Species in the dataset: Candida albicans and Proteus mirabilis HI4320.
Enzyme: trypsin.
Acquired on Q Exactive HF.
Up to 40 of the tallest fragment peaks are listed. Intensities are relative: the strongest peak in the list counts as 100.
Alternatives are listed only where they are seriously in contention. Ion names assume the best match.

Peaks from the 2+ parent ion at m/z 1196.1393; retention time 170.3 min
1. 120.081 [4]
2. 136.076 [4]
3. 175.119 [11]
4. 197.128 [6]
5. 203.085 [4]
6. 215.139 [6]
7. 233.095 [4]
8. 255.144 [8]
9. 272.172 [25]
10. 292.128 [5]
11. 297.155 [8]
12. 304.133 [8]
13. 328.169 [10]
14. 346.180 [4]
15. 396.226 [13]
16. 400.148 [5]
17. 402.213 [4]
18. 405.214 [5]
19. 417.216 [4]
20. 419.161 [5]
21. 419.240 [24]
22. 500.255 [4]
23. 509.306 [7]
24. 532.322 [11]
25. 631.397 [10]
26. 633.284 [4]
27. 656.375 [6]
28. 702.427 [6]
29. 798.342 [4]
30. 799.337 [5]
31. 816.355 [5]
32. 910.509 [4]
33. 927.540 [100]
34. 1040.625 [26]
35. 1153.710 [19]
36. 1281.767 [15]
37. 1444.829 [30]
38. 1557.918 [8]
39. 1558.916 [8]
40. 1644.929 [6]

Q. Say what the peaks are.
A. 175.119 is y1, 272.172 is y2, 419.240 is y3, 532.322 is y4, 631.397 is y5, 702.427 is y6, 927.540 is y8, 1040.625 is y9, 1153.710 is y10, 1281.767 is y11, 1444.829 is y12, 1557.918 is y13, 1644.929 is y14, 215.139 is b2, 346.180 is b3, 417.216 is b4, 633.284 is b6, 255.144 is y2-NH3, 402.213 is y3-NH3, 910.509 is y8-NH3, 197.128 is b2-H2O, 328.169 is b3-H2O, 500.255 is b5-H2O, 816.355 is b8-H2O, 203.085 is internal-MA, 233.095 is internal-TM, 292.128 is internal-YQ, 297.155 is internal-PQA, 304.133 is internal-TMA, 396.226 is internal-PQAV, 405.214 is internal-IYQ, 419.161 is internal-MATD, 509.306 is internal-PQAVI, 656.375 is internal-PQAVIF, 120.081 is Imm-F, 136.076 is Imm-Y, 1558.916 is y13 13C

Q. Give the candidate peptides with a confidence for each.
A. LTMATDNSIYQLLPQAVIFPR
Estimated probability: 0.99
Close rivals: n/a

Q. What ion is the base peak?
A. Identity of m/z 927.540: y8 - the last 8 residues (PQAVIFPR), charge 1+.

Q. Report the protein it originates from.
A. D-2-hydroxyglutarate dehydrogenase (PMI1419, B4EX54, Proteus mirabilis), residues 39 to 59.

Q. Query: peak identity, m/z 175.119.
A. The identity of the m/z 175.119 peak is y1: the last residue (R), charge 1+.

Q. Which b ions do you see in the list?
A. b2, b3, b4 and b6.